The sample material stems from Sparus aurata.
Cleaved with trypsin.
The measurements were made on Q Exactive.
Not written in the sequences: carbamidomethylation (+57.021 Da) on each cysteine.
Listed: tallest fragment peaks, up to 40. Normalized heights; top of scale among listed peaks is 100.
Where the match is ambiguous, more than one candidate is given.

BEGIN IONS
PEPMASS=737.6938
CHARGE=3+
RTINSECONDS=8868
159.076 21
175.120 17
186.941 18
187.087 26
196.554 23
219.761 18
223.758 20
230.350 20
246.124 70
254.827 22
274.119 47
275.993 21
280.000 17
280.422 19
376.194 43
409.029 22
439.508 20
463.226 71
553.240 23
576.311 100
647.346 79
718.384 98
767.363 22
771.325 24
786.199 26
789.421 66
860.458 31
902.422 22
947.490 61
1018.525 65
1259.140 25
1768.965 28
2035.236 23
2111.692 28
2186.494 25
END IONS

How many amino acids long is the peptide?
22 residues long.

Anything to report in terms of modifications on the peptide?
No, none.

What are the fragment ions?
mz,ion
159.076,internal AS
175.120,y1
246.124,a2
274.119,b2
376.194,y3
463.226,y4
576.311,y5
647.346,y6
718.384,y7
771.325,b7-H2O
789.421,y8
860.458,y9
947.490,y10
1018.525,y11

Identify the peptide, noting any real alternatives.
* SWDSLAEAFSVASAAAALSSNR (99%)

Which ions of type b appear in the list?
b2.